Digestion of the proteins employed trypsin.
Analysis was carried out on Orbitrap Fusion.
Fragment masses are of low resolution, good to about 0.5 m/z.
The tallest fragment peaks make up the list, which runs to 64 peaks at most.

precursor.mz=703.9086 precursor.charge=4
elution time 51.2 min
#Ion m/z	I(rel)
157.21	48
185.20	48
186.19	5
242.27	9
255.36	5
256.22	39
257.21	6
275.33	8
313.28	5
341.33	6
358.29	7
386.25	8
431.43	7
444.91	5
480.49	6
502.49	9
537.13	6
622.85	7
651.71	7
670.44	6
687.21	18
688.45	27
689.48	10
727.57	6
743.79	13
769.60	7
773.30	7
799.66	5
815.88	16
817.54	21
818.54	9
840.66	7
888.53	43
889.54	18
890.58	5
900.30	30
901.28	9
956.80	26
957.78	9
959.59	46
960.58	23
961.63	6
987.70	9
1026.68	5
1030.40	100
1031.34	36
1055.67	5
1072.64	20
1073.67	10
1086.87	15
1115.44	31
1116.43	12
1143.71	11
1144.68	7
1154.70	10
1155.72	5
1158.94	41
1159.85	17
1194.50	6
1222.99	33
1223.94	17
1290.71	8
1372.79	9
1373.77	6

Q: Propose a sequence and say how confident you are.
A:
* ALALGASGIFIGRPVVFALAAEGEAGVKK (99%)

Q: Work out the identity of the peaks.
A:
157.21	a2
185.20	b2
256.22	b3
275.33	y2
341.33	a4
431.43	y4
444.91	y9(2+)
480.49	y10(2+)
502.49	y5
670.44	y7-H2O
687.21	y20(3+) or y14-NH3(2+)
688.45	y7
689.48	y7 13C
743.79	y22(3+)
815.88	y25(3+)
817.54	y8
818.54	y8 13C
888.53	y9
889.54	y9 13C
900.30	y18(2+)
956.80	y19(2+)
959.59	y10
960.58	y10 13C
1030.40	y20(2+)
1055.67	y11-NH3
1072.64	y11
1073.67	y11 13C
1086.87	y21(2+)
1115.44	y22(2+)
1143.71	y12
1144.68	y12 13C
1158.94	y23(2+)
1194.50	y24(2+)
1222.99	y25(2+)
1290.71	y13
1372.79	y14-NH3
1373.77	y14-NH3 13C

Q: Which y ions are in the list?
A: y2, y4, y5, y7, y8, y9, y10, y11, y12, y13, y18, y19, y20, y21, y22, y23, y24 and y25.

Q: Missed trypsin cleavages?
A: 1; cleavage was missed after K28.